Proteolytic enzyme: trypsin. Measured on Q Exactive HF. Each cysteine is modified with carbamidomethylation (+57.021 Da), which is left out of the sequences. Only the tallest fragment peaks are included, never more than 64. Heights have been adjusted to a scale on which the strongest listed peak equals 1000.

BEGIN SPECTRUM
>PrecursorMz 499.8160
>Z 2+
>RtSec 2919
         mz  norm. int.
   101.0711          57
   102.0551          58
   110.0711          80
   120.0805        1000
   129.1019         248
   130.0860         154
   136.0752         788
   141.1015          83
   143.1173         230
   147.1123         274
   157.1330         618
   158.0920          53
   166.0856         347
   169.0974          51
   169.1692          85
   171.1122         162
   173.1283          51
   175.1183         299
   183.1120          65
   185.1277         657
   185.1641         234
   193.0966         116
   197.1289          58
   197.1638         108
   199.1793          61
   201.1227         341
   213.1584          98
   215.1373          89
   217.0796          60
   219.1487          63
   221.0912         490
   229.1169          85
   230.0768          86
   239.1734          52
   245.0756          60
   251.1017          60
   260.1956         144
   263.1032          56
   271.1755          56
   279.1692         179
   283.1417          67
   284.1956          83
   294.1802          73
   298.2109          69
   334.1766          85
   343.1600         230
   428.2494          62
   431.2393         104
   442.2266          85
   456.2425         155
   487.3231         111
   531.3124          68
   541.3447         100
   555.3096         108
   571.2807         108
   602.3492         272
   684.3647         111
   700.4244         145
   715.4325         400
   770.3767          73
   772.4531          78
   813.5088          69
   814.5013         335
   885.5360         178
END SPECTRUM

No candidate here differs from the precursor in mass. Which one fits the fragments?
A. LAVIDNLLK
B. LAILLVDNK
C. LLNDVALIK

A = LAVIDNLLK. Per candidate, the matched b and y ions number 9 for A, 5 for B and 6 for C.

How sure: 0.99
Identified fragments: 185.13: b(2); 157.13: a(2); 715.43: y(6); 814.50: y(7); 147.11: y(1); 602.35: y(5); 129.10: y(1)-18; 343.16: int(IDN); 885.54: y(8); 456.24: int(IDNL); 130.09: y(1)-17; 260.20: y(2); 487.32: y(4); 442.23: int(VIDN); 284.20: b(3)